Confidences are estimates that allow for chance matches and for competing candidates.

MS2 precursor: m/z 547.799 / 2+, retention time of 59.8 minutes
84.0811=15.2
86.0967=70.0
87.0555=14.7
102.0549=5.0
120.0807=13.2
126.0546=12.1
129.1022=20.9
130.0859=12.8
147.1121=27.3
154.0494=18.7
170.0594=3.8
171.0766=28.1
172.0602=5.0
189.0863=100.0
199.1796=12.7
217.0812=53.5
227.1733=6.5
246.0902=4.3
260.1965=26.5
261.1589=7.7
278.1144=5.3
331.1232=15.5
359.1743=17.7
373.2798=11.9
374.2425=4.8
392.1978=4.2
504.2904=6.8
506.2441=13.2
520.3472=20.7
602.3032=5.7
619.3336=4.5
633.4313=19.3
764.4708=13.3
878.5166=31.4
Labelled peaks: 147.1121 (y1), 260.1965 (y2), 373.2798 (y3), 520.3472 (y4), 633.4313 (y5), 764.4708 (y6), 878.5166 (y7), 217.0812 (b2), 331.1232 (b3), 129.1022 (y1-H2O), 130.0859 (y1-NH3), 189.0863 (a2), 199.1796 (int. IL-CO), 227.1733 (int. IL), 246.0902 (int. NM), 261.1589 (int. LF), 359.1743 (int. NML), 374.2425 (int. LFI), 392.1978 (int. MLF), 506.2441 (int. NMLF), 84.0811 (imm. K-NH3), 86.0967 (imm. L/I), 87.0555 (imm. N), 102.0549 (imm. E), 120.0807 (imm. F)
Suggested sequence: SENMLFILK - 0.99
Mods: none
Bond coverage: 7 of 8
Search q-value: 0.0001
Stretches of unproven order: S1-E2

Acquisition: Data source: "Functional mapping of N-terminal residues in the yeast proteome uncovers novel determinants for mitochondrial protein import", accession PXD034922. Source species: Saccharomyces cerevisiae. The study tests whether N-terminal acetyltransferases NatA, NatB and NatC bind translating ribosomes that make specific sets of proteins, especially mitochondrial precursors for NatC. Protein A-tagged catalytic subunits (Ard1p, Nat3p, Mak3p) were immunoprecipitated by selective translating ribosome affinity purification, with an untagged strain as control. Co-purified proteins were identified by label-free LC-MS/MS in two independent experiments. Conditions of this sample: strain: BY4741; material: cells; genotype: NAT3-protein A tagged; treatment: bait Nat3p (NatB); extract: IgG affinity purification of translating ribosomes (sel-TRAP). Cleaved with trypsin. Instrument: Q Exactive (fragmentation by HCD).